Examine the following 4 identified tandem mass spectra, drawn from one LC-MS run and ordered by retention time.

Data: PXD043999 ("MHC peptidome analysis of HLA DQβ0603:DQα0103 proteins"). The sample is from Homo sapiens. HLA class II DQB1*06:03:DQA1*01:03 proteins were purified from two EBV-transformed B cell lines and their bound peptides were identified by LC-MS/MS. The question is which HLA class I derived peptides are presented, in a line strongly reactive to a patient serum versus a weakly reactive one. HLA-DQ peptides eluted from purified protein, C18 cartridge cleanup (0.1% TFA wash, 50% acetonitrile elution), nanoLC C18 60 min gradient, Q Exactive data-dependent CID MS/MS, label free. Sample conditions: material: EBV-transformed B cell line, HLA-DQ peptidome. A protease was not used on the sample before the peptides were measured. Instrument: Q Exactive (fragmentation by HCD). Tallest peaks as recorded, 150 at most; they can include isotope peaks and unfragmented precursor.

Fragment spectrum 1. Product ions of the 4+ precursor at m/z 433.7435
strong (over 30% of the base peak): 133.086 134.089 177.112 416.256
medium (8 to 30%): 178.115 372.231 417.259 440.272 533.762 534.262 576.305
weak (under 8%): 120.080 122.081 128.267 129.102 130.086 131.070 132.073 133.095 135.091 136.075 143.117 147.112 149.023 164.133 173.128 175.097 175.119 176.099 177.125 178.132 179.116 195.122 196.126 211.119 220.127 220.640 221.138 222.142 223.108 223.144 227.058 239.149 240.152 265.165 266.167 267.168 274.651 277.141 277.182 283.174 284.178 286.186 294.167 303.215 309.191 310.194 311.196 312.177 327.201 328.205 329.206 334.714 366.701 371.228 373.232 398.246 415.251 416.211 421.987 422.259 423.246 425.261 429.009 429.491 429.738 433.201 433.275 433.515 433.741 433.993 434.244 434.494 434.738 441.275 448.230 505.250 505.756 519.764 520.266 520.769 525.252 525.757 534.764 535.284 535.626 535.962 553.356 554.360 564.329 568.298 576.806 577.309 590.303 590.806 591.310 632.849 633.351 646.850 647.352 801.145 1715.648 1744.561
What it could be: {"ARNSFRYNGLIHRK": 0.90}
PTMs: none | Mass error: +0.5 ppm | Order not fixed by the main ion series: A1-R6
Ion assignments:
m/z 120.080: imm F
m/z 129.102: y1-18
m/z 130.086: y1-17
m/z 136.075: imm Y
m/z 147.112: y1
m/z 211.119: b2-17
m/z 220.640: y3^2+
m/z 277.182: y4^2+
m/z 286.186: y2-17
m/z 303.215: y2
m/z 366.701: b6^2+
m/z 422.259: y3-18
m/z 423.246: y3-17
m/z 433.741: p^4+
m/z 433.993: p^4+ isotope
m/z 434.244: p^4+ 2nd isotope
m/z 434.494: p^4+ 3rd isotope
m/z 440.272: y3
m/z 441.275: y3 isotope
m/z 448.230: b7^2+
m/z 505.250: b8^2+
m/z 505.756: b8^2+ isotope
m/z 525.252: b9-17^2+
m/z 525.757: b9-17^2+ isotope
m/z 533.762: b9^2+
m/z 534.262: b9^2+ isotope
m/z 534.764: b9^2+ 2nd isotope
m/z 553.356: y4
m/z 554.360: y4 isotope
m/z 590.303: b10^2+
m/z 590.806: b10^2+ isotope
m/z 591.310: b10^2+ 2nd isotope
m/z 646.850: b11^2+
m/z 647.352: b11^2+ isotope

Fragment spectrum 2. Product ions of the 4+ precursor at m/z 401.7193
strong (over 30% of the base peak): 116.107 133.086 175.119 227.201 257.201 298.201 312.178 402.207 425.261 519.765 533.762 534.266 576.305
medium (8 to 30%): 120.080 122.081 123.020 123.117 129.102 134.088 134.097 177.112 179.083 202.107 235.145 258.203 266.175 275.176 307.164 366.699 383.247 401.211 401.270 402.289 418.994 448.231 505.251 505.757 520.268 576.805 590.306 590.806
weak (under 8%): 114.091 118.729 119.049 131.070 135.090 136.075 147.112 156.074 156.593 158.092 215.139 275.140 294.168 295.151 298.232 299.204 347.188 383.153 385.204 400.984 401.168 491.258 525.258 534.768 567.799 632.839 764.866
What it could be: {"ARNSFRYNGLIHR": 0.99}
PTMs: none | Mass error: -0.7 ppm | Order not fixed by the main ion series: A1-R6
Ion assignments:
m/z 120.080: imm F
m/z 136.075: imm Y
m/z 156.593: y2^2+
m/z 158.092: y1-17
m/z 175.119: y1
m/z 294.168: y2-18
m/z 295.151: y2-17
m/z 312.178: y2
m/z 366.699: b6^2+
m/z 425.261: y3
m/z 448.231: b7^2+
m/z 505.251: b8^2+
m/z 505.757: b8^2+ isotope
m/z 533.762: b9^2+
m/z 534.266: b9^2+ isotope
m/z 534.768: b9^2+ 2nd isotope
m/z 590.306: b10^2+
m/z 590.806: b10^2+ isotope

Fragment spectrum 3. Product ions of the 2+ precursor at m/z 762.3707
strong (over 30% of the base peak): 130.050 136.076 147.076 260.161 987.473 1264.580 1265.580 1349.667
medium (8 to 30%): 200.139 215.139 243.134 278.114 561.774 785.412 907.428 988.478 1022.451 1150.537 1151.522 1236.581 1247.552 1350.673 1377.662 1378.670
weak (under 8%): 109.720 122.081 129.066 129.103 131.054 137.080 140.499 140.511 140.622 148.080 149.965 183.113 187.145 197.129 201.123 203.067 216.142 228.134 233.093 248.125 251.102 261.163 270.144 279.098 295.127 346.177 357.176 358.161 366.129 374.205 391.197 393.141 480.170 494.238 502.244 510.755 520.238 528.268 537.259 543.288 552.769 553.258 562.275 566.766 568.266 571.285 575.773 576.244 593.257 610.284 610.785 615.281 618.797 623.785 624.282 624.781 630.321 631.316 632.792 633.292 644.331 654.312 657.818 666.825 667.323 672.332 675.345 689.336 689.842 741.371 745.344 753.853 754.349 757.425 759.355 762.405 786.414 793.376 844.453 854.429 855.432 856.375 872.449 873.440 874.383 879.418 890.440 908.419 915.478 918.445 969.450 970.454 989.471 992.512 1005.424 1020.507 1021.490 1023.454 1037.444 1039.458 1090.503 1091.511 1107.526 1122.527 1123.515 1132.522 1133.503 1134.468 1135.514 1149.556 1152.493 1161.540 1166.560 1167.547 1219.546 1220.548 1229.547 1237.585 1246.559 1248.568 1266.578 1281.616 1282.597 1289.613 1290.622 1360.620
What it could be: {"LEDGRTLSDYNIQ": 0.99}
PTMs: none | Mass error: +0.3 ppm | Order not fixed by the main ion series: L1-E2, G4-R5
Ion assignments:
m/z 129.066: y1-18
m/z 130.050: y1-17
m/z 131.054: y1-17 isotope
m/z 136.076: imm Y
m/z 137.080: imm Y isotope
m/z 147.076: y1
m/z 148.080: y1 isotope
m/z 183.113: int LS-18
m/z 200.139: int NI-28
m/z 201.123: int LS
m/z 203.067: int SD
m/z 215.139: a2
m/z 216.142: a2 isotope
m/z 228.134: int NI
m/z 243.134: b2
m/z 251.102: int DY-28
m/z 260.161: y2
m/z 261.163: y2 isotope
m/z 278.114: int YN
m/z 279.098: int DY
m/z 357.176: y3-17
m/z 358.161: b3
m/z 366.129: int SDY
m/z 374.205: y3
m/z 391.197: int YNI
m/z 393.141: int DYN
m/z 480.170: int SDYN
m/z 494.238: b9^2+
m/z 520.238: y4-17
m/z 543.288: a5
m/z 566.766: b10-18^2+
m/z 571.285: b5
m/z 575.773: b10^2+
m/z 623.785: b11-18^2+
m/z 624.282: b11-17^2+
m/z 624.781: b11-17^2+ isotope
m/z 632.792: b11^2+
m/z 633.292: b11^2+ isotope
m/z 672.332: b6
m/z 689.336: b12^2+
m/z 689.842: b12^2+ isotope
m/z 753.853: p-17^2+
m/z 754.349: p-17^2+ isotope
m/z 757.425: a7
m/z 785.412: b7
m/z 786.414: b7 isotope
m/z 844.453: a8
m/z 854.429: b8-18
m/z 855.432: b8-18 isotope
m/z 872.449: b8
m/z 987.473: b9
m/z 988.478: b9 isotope
m/z 1132.522: b10-18
m/z 1133.503: b10-17
m/z 1149.556: y10-17
m/z 1150.537: b10
m/z 1236.581: a11
m/z 1237.585: a11 isotope
m/z 1246.559: b11-18
m/z 1247.552: b11-17
m/z 1264.580: b11
m/z 1265.580: b11 isotope
m/z 1266.578: b11 2nd isotope
m/z 1281.616: y11
m/z 1349.667: a12
m/z 1350.673: a12 isotope
m/z 1377.662: b12
m/z 1378.670: b12 isotope

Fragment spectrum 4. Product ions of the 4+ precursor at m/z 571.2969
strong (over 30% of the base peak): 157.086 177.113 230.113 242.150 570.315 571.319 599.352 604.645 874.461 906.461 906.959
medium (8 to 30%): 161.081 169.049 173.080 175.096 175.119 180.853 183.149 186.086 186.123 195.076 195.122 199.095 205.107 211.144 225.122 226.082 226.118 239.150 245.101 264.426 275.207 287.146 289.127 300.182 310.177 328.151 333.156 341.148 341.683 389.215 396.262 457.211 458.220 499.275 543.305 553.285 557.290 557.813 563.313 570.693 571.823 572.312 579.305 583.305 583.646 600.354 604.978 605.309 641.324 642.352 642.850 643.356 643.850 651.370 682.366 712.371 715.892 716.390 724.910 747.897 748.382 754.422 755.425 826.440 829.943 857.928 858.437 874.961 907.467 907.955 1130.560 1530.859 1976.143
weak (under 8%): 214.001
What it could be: {"IQTQPGYANTLRDAAPKM[Oxidation]YK": 0.90}
PTMs: oxidation on M18 | Mass error: +2.6 ppm | Order not fixed by the main ion series: I1-Q2, T3-Q4, N9-A15, P16-K17, Y19-K20
Ion assignments:
m/z 225.122: b2-17
m/z 242.150: b2
m/z 310.177: y2
m/z 341.683: y5^2+
m/z 457.211: y3
m/z 553.285: y14^3+
m/z 604.645: y16^3+
m/z 604.978: y16^3+ isotope
m/z 605.309: y16^3+ 2nd isotope
m/z 682.366: y5
m/z 712.371: y12^2+
m/z 715.892: y13-64^2+
m/z 716.390: y13-64^2+ isotope
m/z 747.897: y13^2+
m/z 857.928: y15^2+
m/z 858.437: y15^2+ isotope
m/z 874.461: y16-64^2+
m/z 874.961: y16-64^2+ isotope
m/z 906.461: y16^2+
m/z 906.959: y16^2+ isotope
m/z 907.467: y16^2+ 2nd isotope